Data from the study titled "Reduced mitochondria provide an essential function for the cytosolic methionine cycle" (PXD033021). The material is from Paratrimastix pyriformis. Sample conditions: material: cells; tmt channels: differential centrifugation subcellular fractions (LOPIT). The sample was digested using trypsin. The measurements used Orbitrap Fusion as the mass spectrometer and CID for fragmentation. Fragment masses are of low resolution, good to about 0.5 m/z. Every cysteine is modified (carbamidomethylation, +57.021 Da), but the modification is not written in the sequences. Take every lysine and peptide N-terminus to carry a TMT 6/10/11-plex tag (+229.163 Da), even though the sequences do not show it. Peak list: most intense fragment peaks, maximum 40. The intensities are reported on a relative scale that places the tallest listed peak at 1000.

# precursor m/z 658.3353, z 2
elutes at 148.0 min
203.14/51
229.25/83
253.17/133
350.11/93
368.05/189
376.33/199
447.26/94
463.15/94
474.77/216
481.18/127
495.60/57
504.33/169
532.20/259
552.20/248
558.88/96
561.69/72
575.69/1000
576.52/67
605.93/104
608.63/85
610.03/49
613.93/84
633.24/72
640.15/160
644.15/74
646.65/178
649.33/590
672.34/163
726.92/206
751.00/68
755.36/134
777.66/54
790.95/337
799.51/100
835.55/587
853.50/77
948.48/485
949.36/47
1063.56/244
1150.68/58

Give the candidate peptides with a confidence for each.
VDDLYIDSF
Probability correct: 99%

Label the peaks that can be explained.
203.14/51 ?
229.25/83 ?
253.17/133 y2
350.11/93 y3-H2O
368.05/189 y3
376.33/199 ?
447.26/94 ?
463.15/94 y4-H2O
474.77/216 ?
481.18/127 y4
495.60/57 ?
504.33/169 ?
532.20/259 ?
552.20/248 ?
558.88/96 ?
561.69/72 ?
575.69/1000 ?
576.52/67 ?
605.93/104 ?
608.63/85 ?
610.03/49 ?
613.93/84 ?
633.24/72 ?
640.15/160 ?
644.15/74 y5
646.65/178 ?
649.33/590 parent-H2O++
672.34/163 b4
726.92/206 ?
751.00/68 ?
755.36/134 ?
777.66/54 ?
790.95/337 ?
799.51/100 ?
835.55/587 b5
853.50/77 ?
948.48/485 b6
949.36/47 b6 isotope
1063.56/244 b7
1150.68/58 b8